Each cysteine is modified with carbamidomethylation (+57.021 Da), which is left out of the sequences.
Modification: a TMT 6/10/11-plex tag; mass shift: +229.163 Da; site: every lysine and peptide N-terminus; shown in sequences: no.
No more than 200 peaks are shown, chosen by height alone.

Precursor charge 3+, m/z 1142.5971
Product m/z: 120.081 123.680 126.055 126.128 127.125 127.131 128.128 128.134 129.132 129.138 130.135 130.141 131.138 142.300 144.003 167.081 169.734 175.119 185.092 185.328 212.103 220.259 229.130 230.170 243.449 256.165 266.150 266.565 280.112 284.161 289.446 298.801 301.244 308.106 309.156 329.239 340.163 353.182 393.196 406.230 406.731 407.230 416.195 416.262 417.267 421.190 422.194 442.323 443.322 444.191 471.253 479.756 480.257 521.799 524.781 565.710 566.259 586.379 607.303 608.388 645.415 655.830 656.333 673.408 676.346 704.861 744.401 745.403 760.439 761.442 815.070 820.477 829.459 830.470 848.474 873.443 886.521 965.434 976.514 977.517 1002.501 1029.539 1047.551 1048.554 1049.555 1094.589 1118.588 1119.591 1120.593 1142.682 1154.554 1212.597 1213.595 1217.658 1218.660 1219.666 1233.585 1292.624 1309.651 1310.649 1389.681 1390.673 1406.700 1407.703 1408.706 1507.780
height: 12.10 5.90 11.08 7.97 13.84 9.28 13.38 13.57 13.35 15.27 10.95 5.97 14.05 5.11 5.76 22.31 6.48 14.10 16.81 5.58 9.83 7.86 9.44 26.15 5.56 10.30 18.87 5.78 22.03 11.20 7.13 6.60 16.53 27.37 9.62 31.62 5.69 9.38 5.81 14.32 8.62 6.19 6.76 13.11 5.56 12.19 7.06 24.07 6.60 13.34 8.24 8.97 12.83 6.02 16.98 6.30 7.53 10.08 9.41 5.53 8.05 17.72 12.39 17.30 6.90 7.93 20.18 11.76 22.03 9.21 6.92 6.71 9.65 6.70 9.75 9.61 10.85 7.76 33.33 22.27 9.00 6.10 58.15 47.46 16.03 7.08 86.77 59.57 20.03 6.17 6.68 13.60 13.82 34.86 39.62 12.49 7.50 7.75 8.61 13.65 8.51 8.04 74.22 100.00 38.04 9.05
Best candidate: VLSGSSSEAAVPSVCFLVPPPNQEAQEAVAR
Match confidence: very strong
Elemental formula: C146[13C]4H242N39[15N]O49S; Error: +5.7 ppm; Bonds covered: 16 of 30; Protein: Plectin (Plec, Q9QXS1); Position in protein: 986-1016; Species: Mus musculus; Measured neutral mass: 3424.769 Da; Residues whose order the peaks leave open: S3-G4, S7-E8, P12-V18, P21-Q23, A25-E27, A28-A30
Fragment assignments: 120.081 -> imm(F), 126.128 -> tag reporter, 127.125 -> tag reporter, 127.131 -> tag reporter, 128.128 -> tag reporter, 128.134 -> tag reporter, 129.132 -> tag reporter, 129.138 -> tag reporter, 130.135 -> tag reporter, 130.141 -> tag reporter, 131.138 -> tag reporter, 167.081 -> int. PS-H2O, 175.119 -> y1, 185.092 -> int. PS, 212.103 -> int. PN, 229.130 -> y2-NH3, 230.170 -> tag ion, 266.150 -> int. VPS-H2O, 280.112 -> int. CF-CO, 284.161 -> int. VPS, 301.244 -> a1, 308.106 -> int. CF, 309.156 -> int. PPN, 329.239 -> b1, 340.163 -> int. PNQ, 416.262 -> y4, 417.267 -> y4 13C, 421.190 -> int. CFL, 422.194 -> int. CFL 13C, 442.323 -> b2, 443.322 -> b2 13C, 444.191 -> int. PSVC, 566.259 -> int. PPNQE, 586.379 -> b4, 645.415 -> a5, 673.408 -> b5, 744.401 -> y7, 745.403 -> y7 13C, 760.439 -> b6, 761.442 -> b6 13C, 829.459 -> b7-H2O, 830.470 -> b7-H2O 13C, 873.443 -> y8, 976.514 -> b8, 977.517 -> b8 13C, 1029.539 -> b9-H2O, 1047.551 -> b9, 1048.554 -> b9 13C, 1049.555 -> b9 13C2, 1118.588 -> b10, 1119.591 -> b10 13C, 1120.593 -> b10 13C2, 1212.597 -> y11, 1213.595 -> y11 13C, 1217.658 -> b11, 1218.660 -> b11 13C, 1219.666 -> b11 13C2, 1292.624 -> y12-NH3, 1309.651 -> y12, 1310.649 -> y12 13C, 1389.681 -> y13-NH3, 1390.673 -> y13-NH3 13C, 1406.700 -> y13, 1407.703 -> y13 13C, 1408.706 -> y13 13C2

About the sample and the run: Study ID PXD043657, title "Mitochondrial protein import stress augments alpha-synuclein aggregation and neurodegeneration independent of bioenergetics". Species: Mus musculus. Conditions of this sample: material: spinal cord, Triton X-100 insoluble fraction; extract: 0.5% Triton X-100 insoluble fraction. Proteolysis was carried out with trypsin. Instrument used: Orbitrap Fusion Lumos.